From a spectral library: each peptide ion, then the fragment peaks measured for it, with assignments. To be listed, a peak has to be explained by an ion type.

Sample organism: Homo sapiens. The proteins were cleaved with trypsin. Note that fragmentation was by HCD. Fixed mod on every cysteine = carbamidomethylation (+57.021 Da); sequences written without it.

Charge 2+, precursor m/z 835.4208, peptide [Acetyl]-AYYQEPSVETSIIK
101.071  10 <Imm-Q>
129.102  2 <y1-H2O>
136.075  100 <Imm-Y>
147.112  7 <y1>
240.098  2 <int(QE-H2O)>
258.108  17 <int(QE)>
260.197  4 <y2>
277.118  39 <b2>
292.128  25 <int(YQ)>
299.138  9 <int(YY-CO)>
327.134  7 <int(YY)>
412.186  7 <a3>
413.199  5 <int(EPSV)>
421.171  12 <int(YQE)>
440.181  18 <b3>
455.191  8 <int(YYQ)>
460.312  3 <y4>
487.282  5 <y9(2+)>
514.252  3 <int(PSVET)>
561.359  5 <y5>
568.238  4 <b4>
606.827  3 <y11-H2O(2+)>
607.330  3 <y11-H2O(2+) M+1>
688.847  3 <y12-NH3(2+)>
690.403  5 <y6>
876.504  3 <y8>
973.554  73 <y9>
1084.582  5 <y10-H2O>
1102.597  22 <y10>
1212.642  2 <y11-H2O>
1213.629  8 <y11-NH3>
1230.654  10 <y11>
Estimated confidence: secure

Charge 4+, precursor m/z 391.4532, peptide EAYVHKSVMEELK
110.072  22 <Imm-H>
129.103  72 <y1-H2O>
130.087  58 <y1-NH3>
136.076  100 <Imm-Y>
147.113  65 <y1>
183.077  18 <b2-H2O>
242.187  13 <y2-H2O>
260.198  64 <y2>
346.140  11 <b3-H2O>
371.230  62 <y3-H2O>
389.240  8 <y3>
448.736  7 <b8-H2O(2+)>
482.264  17 <y8(2+)>
500.270  54 <y4-H2O>
518.283  35 <y4>
541.788  10 <y9-H2O(2+)>
550.794  13 <y9(2+)>
582.267  14 <b5-H2O>
710.367  9 <b6-H2O>
797.392  7 <b7-H2O>
817.414  8 <y7-H2O>
Estimated confidence: secure

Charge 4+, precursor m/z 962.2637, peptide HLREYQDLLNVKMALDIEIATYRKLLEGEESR
101.071  12 <Imm-Q>
102.055  7 <Imm-E>
110.072  30 <Imm-H>
136.076  28 <Imm-Y>
175.119  25 <y1>
186.124  16 <int(NV-CO)>
201.123  10 <int(DL-CO)>
214.118  7 <int(NV)>
223.155  7 <a2>
228.134  12 <int(LN)>
228.170  8 <int(VK)>
229.118  7 <int(DL)>
251.150  10 <b2>
262.151  38 <y2>
391.193  9 <y3>
471.725  72 <b7(2+)>
528.267  65 <b8(2+)>
577.256  21 <y5>
584.809  33 <b9(2+)>
633.320  7 <b10-NH3(2+)>
641.830  65 <b10(2+)>
691.365  22 <b11(2+)>
811.927  10 <b13-H2O(2+)>
812.430  11 <b13-H2O(2+) M+1>
820.933  11 <b13(2+)>
821.434  13 <b13(2+) M+1>
832.952  15 <y14(2+)>
856.458  12 <b14(2+)>
897.475  11 <y15(2+)>
942.442  40 <b7>
954.016  37 <y16(2+)>
1011.530  26 <y17(2+)>
1055.524  21 <b8>
1060.564  9 <y9>
1068.073  23 <y18(2+)>
1103.590  42 <y19(2+)>
1140.610  7 <a9>
1168.614  16 <b9>
1169.109  60 <y20(2+)>
1169.611  100 <y20(2+) M+1>
1233.163  33 <y21(2+)>
1282.662  21 <b10>
1353.724  8 <a11>
1381.717  11 <b11>
Estimated confidence: secure

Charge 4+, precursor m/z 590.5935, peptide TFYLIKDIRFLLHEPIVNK
110.071  20 <Imm-H>
120.081  12 <Imm-F>
129.102  21 <y1-H2O>
130.086  7 <y1-NH3>
136.075  19 <Imm-Y>
147.112  9 <y1>
183.149  8 <int(PI-CO)>
211.144  9 <int(PI)>
221.128  100 <a2>
244.129  6 <y2-NH3>
249.122  26 <b2>
249.159  16 <int(YL-CO)>
261.155  22 <y2>
277.153  12 <int(YL)>
285.683  12 <y5(2+)>
310.210  4 <int(PIV)>
360.224  18 <y3>
412.186  16 <b3>
493.632  27 <y12(3+)>
493.966  28 <y12(3+) M+1>
525.267  8 <b4>
570.360  45 <y5>
574.671  5 <y14(3+)>
612.371  8 <y15(3+)>
612.702  10 <y15(3+) M+1>
650.063  12 <y16(3+)>
681.393  6 <y6-H2O>
699.405  10 <y6>
704.415  26 <y17(3+)>
704.750  39 <y17(3+) M+1>
739.943  9 <y12(2+)>
762.445  6 <b12(2+)>
762.947  7 <b12(2+) M+1>
797.460  5 <y13(2+)>
830.981  6 <b13(2+)>
861.501  9 <y14(2+)>
881.473  18 <b7>
895.498  6 <b14(2+)>
909.528  7 <y15-NH3(2+)>
918.047  8 <y15(2+)>
Estimated confidence: secure

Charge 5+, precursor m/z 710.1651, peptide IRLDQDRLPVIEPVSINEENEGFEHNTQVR
243.133  3 <int(IE)>
244.092  12 <int(DQ)>
253.164  4 <b2-NH3>
266.148  18 <int(PVS-H2O)>
274.187  3 <y2>
284.159  6 <int(PVS)>
373.133  3 <int(NEE)>
377.699  3 <y6(2+)>
402.244  10 <y3>
498.300  13 <b4>
503.293  5 <y4>
505.795  4 <b8(2+)>
544.267  5 <y9(2+)>
603.851  32 <b10(2+)>
608.791  3 <y10(2+)>
617.333  18 <y5>
660.391  35 <b11(2+)>
665.803  5 <y11(2+)>
724.913  100 <b12(2+)>
730.333  6 <y12(2+)>
741.391  5 <b6>
754.392  27 <y6>
773.436  6 <b13(2+)>
785.843  4 <y13-H2O(2+)>
794.849  4 <y13(2+)>
822.974  18 <b14(2+)>
843.359  5 <y14-NH3(2+)>
851.871  18 <y14(2+)>
852.373  21 <y14(2+) M+1>
857.489  25 <b15-H2O(2+)>
866.496  21 <b15(2+)>
883.433  19 <y7>
943.419  4 <y16-NH3(2+)>
951.923  16 <y16(2+)>
1030.495  5 <y8>
1087.516  22 <y9>
1330.620  5 <y11>
Estimated confidence: secure